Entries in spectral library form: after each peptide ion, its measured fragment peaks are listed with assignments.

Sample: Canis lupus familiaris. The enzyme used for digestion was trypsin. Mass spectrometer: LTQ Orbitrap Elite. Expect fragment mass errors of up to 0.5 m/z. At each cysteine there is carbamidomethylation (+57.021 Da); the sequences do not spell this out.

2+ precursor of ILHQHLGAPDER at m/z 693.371
226.10 9
244.19 15
304.14 77 y2
364.29 13 b3
443.33 15
492.22 15 b4
503.08 12
514.17 10
516.30 29 y4
535.20 9
544.30 10
562.55 10
563.20 11
564.93 16
567.50 33
571.29 30
572.27 12
578.42 12
580.32 100 y10^2
582.01 17
587.36 10 y5
601.45 12 a5
611.14 8
614.13 10
629.01 65
634.38 10
640.67 13
644.29 67 y6
645.34 12 y6 M+1
653.44 8
657.45 10
671.72 10
672.50 10
675.22 31
676.24 25
677.64 17
678.98 16
681.52 19
684.12 52 prec-18^2
684.89 15
714.55 10
742.43 34 b6
757.38 63 y7
758.55 11 y7 M+1
799.51 9 b7
821.15 8
870.54 41 b8
894.37 75 y8
895.48 27 y8 M+1
914.37 9
915.52 22
942.43 17
943.48 8
1013.53 9
1022.55 36 y9
1028.72 13
1070.62 14
1082.68 92 b10
1083.62 26 b10 M+1
1123.38 38
1124.51 26
1140.60 15
1141.67 56
1142.65 13
Probability: 99%

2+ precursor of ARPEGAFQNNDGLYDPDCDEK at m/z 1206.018
372.96 4
387.05 2
454.18 5 b4
488.17 7
489.22 4
551.15 18 y4
552.12 4 y4 M+1
603.23 4
617.24 6
729.34 3 b7
745.28 6 y6-18
746.21 3
763.20 97 y6
764.32 29 y6 M+1
765.21 4
792.71 3
857.39 4 b8
860.25 3 y7-18
878.32 9 y7
971.48 5 b9
972.43 2 b9 M+1
973.45 5
997.89 2
1041.33 8 y8
1068.58 3
1069.42 3
1085.61 4
1128.65 2
1130.47 2
1133.12 5
1153.81 3
1155.45 3
1165.29 2
1177.27 2
1183.47 12 b11-17
1184.41 5 b11-17 M+1
1187.52 4
1188.79 6
1189.64 3
1343.68 4
1368.11 2
1370.53 13 b13
1371.49 7 b13 M+1
1372.57 2
1440.73 3
1446.79 3
1516.67 3 b14-17
1517.65 4
1533.60 14 b14
1534.71 15 b14 M+1
1535.61 2
1554.61 4 y13
1630.96 2
1631.75 12 b15-17
1632.77 4 b15-17 M+1
1633.81 4
1648.66 100 b15
1649.67 83 b15 M+1
1650.65 29
1651.62 3
1860.76 10 b17
1861.83 9 b17 M+1
1957.78 3 y17
1958.68 3 y17 M+1
Probability: 99%